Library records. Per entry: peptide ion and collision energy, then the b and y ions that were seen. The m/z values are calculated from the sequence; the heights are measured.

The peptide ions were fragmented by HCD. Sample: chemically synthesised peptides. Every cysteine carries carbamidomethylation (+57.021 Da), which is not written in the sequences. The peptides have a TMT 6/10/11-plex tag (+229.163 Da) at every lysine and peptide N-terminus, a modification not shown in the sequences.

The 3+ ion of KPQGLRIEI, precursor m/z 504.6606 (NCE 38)
132.102 [95] (y1)
261.145 [32] (y2)
294.218 [1000] (b1²⁺)
342.744 [32] (b2²⁺)
406.773 [137] (b3²⁺)
435.284 [274] (b4²⁺)
463.277 [105] (y8²⁺)
491.826 [221] (b5²⁺)
530.330 [32] (y4)
569.877 [21] (b6²⁺)
587.428 [200] (b1)
643.414 [21] (y5)
690.940 [11] (b8²⁺)
700.435 [147] (y6)
828.494 [74] (y7)
925.547 [779] (y8)

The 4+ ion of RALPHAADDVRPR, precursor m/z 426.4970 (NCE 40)
175.119 [530] (y1)
193.639 [120] (b1²⁺)
214.640 [40] (y3²⁺)
229.158 [40] (b2²⁺)
264.174 [1000] (y4²⁺)
268.840 [50] (b5³⁺)
272.172 [430] (y2)
285.700 [60] (b3²⁺)
292.519 [20] (b6³⁺)
321.688 [50] (y5²⁺)
334.226 [160] (b4²⁺)
386.271 [50] (b1)
402.756 [300] (b5²⁺)
438.274 [110] (b6²⁺)
450.238 [60] (y8²⁺)
457.308 [30] (b2)
518.768 [40] (y9²⁺)
527.341 [20] (y4)
531.306 [80] (b8²⁺)
570.393 [60] (b3)
588.820 [60] (b9²⁺)
642.368 [30] (y5)
667.445 [30] (b4)

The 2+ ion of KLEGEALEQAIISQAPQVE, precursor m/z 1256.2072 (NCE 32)
148.060 [20] (y1)
247.129 [20] (y2)
375.187 [40] (y3)
472.240 [730] (y4)
543.277 [140] (y5)
587.428 [60] (b1)
700.512 [30] (b2)
728.924 [350] (b9²⁺)
758.368 [20] (y7)
764.443 [1000] (b10²⁺)
820.985 [660] (b11²⁺)
829.555 [70] (b3)
877.527 [260] (b12²⁺)
886.576 [10] (b4)
921.043 [110] (b13²⁺)
985.072 [70] (b14²⁺)
1015.619 [60] (b5)
1020.591 [130] (b15²⁺)
1086.656 [60] (b6)
1133.146 [10] (b17²⁺)
1199.740 [80] (b7)
1328.783 [80] (b8)
1456.841 [60] (b9)
1527.878 [100] (b10)
1640.962 [90] (b11)
1754.046 [40] (b12)
1969.137 [20] (b14)

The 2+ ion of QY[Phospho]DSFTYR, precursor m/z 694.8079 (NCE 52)
175.119 [1000] (y1)
338.182 [190] (y2)
358.229 [520] (b1)
439.230 [50] (y3)
586.298 [20] (y4)
601.258 [120] (b2)
673.330 [150] (y5)
716.285 [410] (b3)
803.317 [60] (b4)